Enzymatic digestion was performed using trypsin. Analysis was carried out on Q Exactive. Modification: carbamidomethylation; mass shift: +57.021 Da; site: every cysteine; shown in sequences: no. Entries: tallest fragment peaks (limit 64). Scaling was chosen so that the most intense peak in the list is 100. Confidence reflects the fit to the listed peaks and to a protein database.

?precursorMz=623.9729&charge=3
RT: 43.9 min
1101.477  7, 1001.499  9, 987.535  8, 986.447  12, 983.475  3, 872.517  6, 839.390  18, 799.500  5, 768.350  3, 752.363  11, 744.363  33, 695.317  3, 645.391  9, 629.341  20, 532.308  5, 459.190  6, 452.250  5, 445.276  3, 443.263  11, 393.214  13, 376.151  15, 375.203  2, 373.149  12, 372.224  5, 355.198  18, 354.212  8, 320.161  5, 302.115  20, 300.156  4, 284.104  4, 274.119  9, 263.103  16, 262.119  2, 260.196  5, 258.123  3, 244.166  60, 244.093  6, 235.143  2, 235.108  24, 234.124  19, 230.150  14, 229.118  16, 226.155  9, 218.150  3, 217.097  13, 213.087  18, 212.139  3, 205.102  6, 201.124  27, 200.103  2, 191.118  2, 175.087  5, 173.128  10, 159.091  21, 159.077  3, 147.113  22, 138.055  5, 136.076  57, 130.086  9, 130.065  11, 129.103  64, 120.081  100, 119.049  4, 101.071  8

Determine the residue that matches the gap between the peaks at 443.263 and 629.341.
The two peaks differ by 186.078; this matches tryptophan (W), residue mass 186.079.

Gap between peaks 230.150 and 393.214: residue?
A difference of 163.064 is observed; it matches tyrosine (Y), residue mass 163.063.

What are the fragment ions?
  101.07 immonium Q
  129.10 y(1)-H2O
  130.09 y(1)-NH3
  136.08 immonium Y
  147.11 y(1)
  159.09 immonium W
  212.14 b(2)-H2O
  226.16 y(2)-H2O
  230.15 b(2)
  244.17 y(2)
  354.21 y(3)-H2O
  355.20 y(3)-NH3
  372.22 y(3)
  373.15 internal DWA
  375.20 b(3)-H2O
  376.15 internal YPD
  393.21 b(3)
  443.26 y(4)
  629.34 y(5)
  744.36 y(6)
  768.35 b(6)
  1001.50 y(9)

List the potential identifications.
TKYPDYTGSIDWAQPK
Match probability: 99%

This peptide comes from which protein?
Lipoprotein (TPE_0614, S5ZSP2, Treponema pedis), residues 81 to 96.

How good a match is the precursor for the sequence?
The m/z should be 623.9721 in theory, so the error is +1.3 ppm.

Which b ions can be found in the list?
b2, b3 and b6.